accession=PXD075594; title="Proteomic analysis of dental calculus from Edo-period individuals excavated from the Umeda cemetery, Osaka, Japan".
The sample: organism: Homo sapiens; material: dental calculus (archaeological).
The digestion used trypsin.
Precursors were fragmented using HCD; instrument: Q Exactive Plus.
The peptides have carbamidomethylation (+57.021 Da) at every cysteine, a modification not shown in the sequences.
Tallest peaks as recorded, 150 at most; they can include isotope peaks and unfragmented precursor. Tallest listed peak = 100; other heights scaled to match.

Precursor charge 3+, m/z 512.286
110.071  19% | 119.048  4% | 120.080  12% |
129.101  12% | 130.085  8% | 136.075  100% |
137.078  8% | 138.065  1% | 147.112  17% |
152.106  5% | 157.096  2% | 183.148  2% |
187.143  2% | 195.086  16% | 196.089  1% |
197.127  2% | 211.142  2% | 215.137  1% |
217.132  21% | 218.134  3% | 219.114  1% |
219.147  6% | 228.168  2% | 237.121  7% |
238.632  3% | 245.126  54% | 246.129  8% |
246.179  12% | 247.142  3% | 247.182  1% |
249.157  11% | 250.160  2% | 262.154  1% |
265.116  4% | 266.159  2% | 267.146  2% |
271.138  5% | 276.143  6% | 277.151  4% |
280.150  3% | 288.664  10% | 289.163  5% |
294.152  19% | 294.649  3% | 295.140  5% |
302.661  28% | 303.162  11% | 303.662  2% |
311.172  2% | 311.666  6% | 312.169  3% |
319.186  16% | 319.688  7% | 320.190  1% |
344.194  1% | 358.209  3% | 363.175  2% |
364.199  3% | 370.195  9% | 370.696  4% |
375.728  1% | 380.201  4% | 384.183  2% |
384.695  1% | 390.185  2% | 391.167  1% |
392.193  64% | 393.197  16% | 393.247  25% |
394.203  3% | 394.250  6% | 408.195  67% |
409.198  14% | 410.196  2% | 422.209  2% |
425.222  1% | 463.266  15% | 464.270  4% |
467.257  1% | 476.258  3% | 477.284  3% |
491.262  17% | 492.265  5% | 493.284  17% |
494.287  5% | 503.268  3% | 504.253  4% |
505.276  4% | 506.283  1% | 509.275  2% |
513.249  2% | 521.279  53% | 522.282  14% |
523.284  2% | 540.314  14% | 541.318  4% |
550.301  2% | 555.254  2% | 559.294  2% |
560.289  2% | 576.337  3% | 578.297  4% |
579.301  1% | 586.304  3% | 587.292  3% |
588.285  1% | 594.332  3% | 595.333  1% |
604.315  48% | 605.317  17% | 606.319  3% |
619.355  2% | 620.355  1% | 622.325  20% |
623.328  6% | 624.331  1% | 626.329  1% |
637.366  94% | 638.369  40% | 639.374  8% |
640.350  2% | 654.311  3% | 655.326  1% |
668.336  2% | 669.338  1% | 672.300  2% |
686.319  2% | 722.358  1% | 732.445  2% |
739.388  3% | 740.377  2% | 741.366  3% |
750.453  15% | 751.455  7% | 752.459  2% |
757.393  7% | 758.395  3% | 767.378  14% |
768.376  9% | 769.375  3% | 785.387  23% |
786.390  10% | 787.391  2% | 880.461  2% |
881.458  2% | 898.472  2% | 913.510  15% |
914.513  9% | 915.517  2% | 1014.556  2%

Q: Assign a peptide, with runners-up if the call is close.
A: HGVNLTYLPFFVK - high

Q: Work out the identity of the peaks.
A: 136.075 imm. Y; 637.366 y5+; 408.195 b4+; 392.193 internal PFF; 245.126 internal PF; 521.279 b5+; 604.315 b6-H2O+; 638.369 y5+ M+1; 302.661 b6-H2O++; 393.247 y3+; 785.387 b7+; 217.132 internal PF-CO; 622.325 b6+; 110.071 imm. H; 294.152 b3+; 147.112 y1+; 491.262 internal PFFV; 605.317 b6-H2O+ M+1; 493.284 a5+; 195.086 b2+; 393.197 internal PFF M+1; 319.186 y5++; 913.510 y7+; 750.453 y6+; 409.198 b4+ M+1; 540.314 y4+; 522.282 b5+ M+1; 767.378 b7-H2O+; 129.101 y1-H2O+; 246.179 y2+; 120.080 imm. F; 249.157 internal YL-CO; 303.162 b6-H2O++ M+1; 786.390 b7+ M+1; 914.513 y7+ M+1; 768.376 b7-H2O+ M+1; 639.374 y5+ M+2; 246.129 internal PF M+1; 137.078 imm. Y M+1; 130.085 y1-NH3+; 751.455 y6+ M+1; 319.688 y5++ M+1; 757.393 a7+; 237.121 internal TY-CO; 623.328 b6+ M+1; 311.666 b6++; 276.143 b3-H2O+; 219.147 internal FV-CO; 394.250 y3+ M+1; 295.140 internal FF; 492.265 internal PFFV M+1; 494.287 a5+ M+1; 271.138 internal GVN; 541.318 y4+ M+1; 380.201 a4+; 277.151 internal YL; 504.253 b5-NH3+; 505.276 internal LPFF; 265.116 internal TY; 606.319 b6-H2O+ M+2; 247.142 internal FV; 394.203 internal PFF M+2; 594.332 a6+; 503.268 b5-H2O+; 218.134 internal PF-CO M+1; 758.395 a7+ M+1; 358.209 internal LPF; 312.169 b6++ M+1; 769.375 b7-H2O+ M+2; 211.142 internal LP; 523.284 b5+ M+2; 880.461 b8-H2O+; 915.517 y7+ M+2; 267.146 internal FF-CO; 787.391 b7+ M+2; 183.148 internal LP-CO; 197.127 y3++; 1014.556 y8+; 228.168 y2-H2O+; 390.185 b4-H2O+; 266.159 a3+; 250.160 internal YL-CO M+1; 881.458 b8-H2O+ M+1; 752.459 y6+ M+2; 898.472 b8+; 303.662 b6-H2O++ M+2; 187.143 internal LT-CO; 157.096 internal GV; 196.089 b2+ M+1; 247.182 y2+ M+1; 320.190 y5++ M+2; 506.283 internal LPFF M+1; 624.331 b6+ M+2; 375.728 y6++; 215.137 internal LT; 391.167 b4-NH3+; 595.333 a6+ M+1

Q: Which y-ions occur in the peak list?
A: y1, y2, y3, y4, y5, y6, y7 and y8.

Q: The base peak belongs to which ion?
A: The m/z 136.075 peak is imm. Y, meaning the immonium ion of tyrosine.